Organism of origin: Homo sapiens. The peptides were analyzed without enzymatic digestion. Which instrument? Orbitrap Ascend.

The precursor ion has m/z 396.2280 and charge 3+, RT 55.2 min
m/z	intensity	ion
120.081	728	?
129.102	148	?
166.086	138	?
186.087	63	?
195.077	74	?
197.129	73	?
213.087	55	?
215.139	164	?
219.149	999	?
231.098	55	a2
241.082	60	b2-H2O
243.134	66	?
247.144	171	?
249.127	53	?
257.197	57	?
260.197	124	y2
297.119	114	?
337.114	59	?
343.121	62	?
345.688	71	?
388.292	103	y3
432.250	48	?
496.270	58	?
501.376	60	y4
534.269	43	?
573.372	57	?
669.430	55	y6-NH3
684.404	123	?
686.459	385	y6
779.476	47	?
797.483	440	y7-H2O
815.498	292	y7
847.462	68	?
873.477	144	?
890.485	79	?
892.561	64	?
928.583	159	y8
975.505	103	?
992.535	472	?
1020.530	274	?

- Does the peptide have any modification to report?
  Modifications to report: none.

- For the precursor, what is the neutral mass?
  Take the m/z, subtract 1.00728, multiply what remains by 3, and you get 1185.662 Da.

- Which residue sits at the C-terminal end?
  That is leucine or isoleucine (L/I).

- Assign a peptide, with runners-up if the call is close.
  EELEGQIKKL (prob. 0.99)

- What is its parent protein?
  Early endosome antigen 1 (EEA1, Q15075), residues 726 to 735.

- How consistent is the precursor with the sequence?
  Theoretical m/z = 396.2274, thus error = +1.4 ppm.

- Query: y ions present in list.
  y2, y3, y4, y6, y7 and y8.

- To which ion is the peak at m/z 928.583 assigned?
  Peak at m/z 928.583, assigned y8: the last 8 residues (LEGQIKKL), charge 1+.